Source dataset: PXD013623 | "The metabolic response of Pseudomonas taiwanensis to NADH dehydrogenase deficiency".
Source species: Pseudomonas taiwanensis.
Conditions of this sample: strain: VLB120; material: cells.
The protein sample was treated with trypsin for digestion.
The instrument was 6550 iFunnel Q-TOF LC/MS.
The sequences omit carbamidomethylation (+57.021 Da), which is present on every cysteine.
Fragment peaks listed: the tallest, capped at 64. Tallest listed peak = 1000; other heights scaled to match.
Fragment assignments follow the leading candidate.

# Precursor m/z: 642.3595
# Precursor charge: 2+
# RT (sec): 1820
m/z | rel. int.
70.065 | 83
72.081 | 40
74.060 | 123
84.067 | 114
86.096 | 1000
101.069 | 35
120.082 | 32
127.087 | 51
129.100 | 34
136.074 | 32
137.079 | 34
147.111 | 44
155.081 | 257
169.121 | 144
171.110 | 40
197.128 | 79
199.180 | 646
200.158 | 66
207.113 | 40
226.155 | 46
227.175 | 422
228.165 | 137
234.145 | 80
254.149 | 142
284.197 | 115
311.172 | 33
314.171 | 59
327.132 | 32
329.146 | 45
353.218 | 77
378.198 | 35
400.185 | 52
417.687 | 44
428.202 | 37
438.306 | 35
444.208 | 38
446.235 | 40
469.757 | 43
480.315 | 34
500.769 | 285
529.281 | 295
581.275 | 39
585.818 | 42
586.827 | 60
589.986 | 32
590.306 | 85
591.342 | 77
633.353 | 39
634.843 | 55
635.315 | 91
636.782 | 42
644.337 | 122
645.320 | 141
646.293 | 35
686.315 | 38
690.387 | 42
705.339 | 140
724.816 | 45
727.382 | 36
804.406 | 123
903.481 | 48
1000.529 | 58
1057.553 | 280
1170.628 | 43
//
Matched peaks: 70.065 = Imm-P | 72.081 = Imm-V | 86.096 = Imm-L/I | 127.087 = int(GP-28) | 147.111 = y1 | 155.081 = int(GP) | 197.128 = int(PV) | 199.180 = a2 | 227.175 = b2 | 234.145 = y2 | 254.149 = int(GPV) | 284.197 = b3 | 314.171 = int(VVD) | 353.218 = int(GPVV) | 480.315 = b5 | 500.769 = y10(2+) | 529.281 = y11(2+) | 585.818 = y12(2+) | 590.306 = y6 | 633.353 = precursor-18(2+) | 705.339 = y7 | 804.406 = y8 | 903.481 = y9 | 1000.529 = y10 | 1057.553 = y11 | 1170.628 = y12
Interpretation: ILGPVVDADGISK (confidence 0.99)
Mods: none
Monoisotopic mass: 1282.7133 Da
Precursor mass error: -6.9 ppm
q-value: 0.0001
Protein: ABC transporter substrate-binding protein (HU747_07400, A0ABR6V4J2)
Residues: 62-74
Organism: Pseudomonas taiwanensis
Precursor neutral mass: 1282.704 Da